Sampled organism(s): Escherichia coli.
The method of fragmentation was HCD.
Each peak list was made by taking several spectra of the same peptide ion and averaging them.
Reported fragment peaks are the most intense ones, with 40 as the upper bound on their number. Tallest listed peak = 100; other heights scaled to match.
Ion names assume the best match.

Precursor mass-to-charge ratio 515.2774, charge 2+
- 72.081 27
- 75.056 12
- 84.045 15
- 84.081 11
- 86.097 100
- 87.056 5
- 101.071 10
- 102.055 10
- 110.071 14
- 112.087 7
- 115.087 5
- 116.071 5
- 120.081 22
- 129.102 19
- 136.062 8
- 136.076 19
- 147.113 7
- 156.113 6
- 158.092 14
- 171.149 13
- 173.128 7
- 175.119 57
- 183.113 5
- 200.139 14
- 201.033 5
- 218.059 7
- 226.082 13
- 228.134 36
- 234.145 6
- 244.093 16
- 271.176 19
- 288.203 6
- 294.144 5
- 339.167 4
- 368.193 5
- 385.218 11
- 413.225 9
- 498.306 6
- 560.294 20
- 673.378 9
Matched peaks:
175.12	y1
413.23	y3
560.29	y4
673.38	y5
244.09	b2
158.09	y1-NH3
385.22	y6-NH3 2+
226.08	b2-H2O
339.17	b3-H2O
102.06	a1
200.14	int(NL-CO)
228.13	int(NL)
84.05	Imm-E-H2O
86.10	Imm-L/I
87.06	Imm-N
110.07	Imm-H
112.09	Imm-R-NH3
120.08	Imm-F
Top hit: ENLLFTHR, 0.99
Mods: none
Molecular formula: C46H72N14O13
Calculated monoisotopic mass: 1028.5403 Da
Explained intensity: 64%
Cleavages seen: 5 of 7